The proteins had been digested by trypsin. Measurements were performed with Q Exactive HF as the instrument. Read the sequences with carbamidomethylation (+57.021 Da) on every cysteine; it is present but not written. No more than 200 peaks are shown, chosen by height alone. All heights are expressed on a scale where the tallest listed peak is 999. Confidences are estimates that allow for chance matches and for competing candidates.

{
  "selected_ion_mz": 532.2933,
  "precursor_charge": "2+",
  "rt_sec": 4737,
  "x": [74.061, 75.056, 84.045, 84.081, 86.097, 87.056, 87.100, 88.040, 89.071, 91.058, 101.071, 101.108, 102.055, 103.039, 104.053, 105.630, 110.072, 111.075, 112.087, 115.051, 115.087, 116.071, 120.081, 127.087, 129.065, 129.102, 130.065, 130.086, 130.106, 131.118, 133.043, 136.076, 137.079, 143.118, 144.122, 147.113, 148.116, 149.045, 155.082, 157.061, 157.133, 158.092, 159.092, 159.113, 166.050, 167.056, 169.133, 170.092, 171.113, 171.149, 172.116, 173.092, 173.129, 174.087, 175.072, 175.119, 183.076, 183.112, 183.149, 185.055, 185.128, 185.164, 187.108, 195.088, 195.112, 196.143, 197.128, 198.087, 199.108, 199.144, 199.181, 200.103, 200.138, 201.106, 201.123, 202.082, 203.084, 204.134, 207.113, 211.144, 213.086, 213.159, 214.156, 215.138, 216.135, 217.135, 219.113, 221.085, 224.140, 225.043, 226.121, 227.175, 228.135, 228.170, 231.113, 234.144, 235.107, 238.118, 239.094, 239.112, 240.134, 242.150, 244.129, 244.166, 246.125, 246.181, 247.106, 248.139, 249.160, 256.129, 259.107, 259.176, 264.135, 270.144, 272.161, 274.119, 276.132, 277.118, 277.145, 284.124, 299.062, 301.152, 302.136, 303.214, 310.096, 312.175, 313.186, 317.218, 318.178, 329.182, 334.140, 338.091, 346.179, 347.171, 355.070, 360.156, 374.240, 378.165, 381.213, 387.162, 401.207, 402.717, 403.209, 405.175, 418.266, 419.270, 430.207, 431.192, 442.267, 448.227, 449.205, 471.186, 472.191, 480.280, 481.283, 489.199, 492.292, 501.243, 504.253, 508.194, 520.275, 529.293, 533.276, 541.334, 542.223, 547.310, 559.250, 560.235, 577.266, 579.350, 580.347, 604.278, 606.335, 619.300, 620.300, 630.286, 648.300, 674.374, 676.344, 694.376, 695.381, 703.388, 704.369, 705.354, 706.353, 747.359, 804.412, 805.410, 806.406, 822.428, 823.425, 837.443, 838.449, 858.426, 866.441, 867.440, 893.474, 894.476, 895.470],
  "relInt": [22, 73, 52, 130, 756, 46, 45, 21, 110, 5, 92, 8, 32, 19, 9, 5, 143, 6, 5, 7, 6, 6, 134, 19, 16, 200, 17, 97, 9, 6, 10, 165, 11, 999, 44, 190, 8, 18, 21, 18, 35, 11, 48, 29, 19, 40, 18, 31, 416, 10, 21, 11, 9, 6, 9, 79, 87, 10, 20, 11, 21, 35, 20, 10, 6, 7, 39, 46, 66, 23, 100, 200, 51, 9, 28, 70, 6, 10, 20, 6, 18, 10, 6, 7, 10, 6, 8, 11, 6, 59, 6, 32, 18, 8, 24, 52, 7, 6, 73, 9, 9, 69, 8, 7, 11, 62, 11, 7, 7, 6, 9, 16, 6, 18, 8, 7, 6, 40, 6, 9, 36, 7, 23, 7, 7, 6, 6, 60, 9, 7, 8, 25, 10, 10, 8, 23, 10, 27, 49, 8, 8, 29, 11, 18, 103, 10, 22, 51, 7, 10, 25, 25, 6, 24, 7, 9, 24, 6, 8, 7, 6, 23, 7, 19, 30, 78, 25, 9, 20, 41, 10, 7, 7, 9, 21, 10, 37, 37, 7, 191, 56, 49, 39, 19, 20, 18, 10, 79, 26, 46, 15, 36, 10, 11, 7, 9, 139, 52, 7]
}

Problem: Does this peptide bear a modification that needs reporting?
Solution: No modification to report.

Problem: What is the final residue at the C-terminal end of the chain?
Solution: Lysine, symbol K.

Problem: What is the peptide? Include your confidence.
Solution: GIAQFETAVK
Reliability: 0.99

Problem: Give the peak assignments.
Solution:
147.113  y1
246.181  y2
317.218  y3
418.266  y4
547.310  y5
694.376  y6
822.428  y7
893.474  y8
171.113  b2
242.150  b3
129.102  y1-H2O
130.086  y1-NH3
228.170  y2-H2O
529.293  y5-H2O
805.410  y7-NH3
402.717  y7-H2O++
403.209  y7-NH3++
224.140  b3-H2O
143.118  a2
214.156  a3
155.082  int. TA-H2O
157.133  int. IA-CO
173.092  int. TA
185.128  int. IA
200.103  int. AQ
248.139  int. QF-CO
259.107  int. FE-H2O
272.161  int. TAV
276.132  int. QF
277.118  int. FE
284.124  int. ETA-H2O
302.136  int. ETA
313.186  int. IAQ
347.171  int. AQF
360.156  int. FET-H2O
378.165  int. FET
405.175  int. QFE
449.205  int. FETA
74.061  immonium T
84.045  immonium E-H2O
84.081  immonium K-NH3
86.097  immonium L/I
101.071  immonium Q
101.108  immonium K
102.055  immonium E
120.081  immonium F
87.100  immonium L/I iso1
130.106  y1-H2O iso1
144.122  a2 iso1
148.116  y1 iso1
172.116  b2 iso1
201.106  int. AQ iso1
419.270  y4 iso1
695.381  y6 iso1
806.406  y7-NH3 iso1
823.425  y7 iso1
894.476  y8 iso1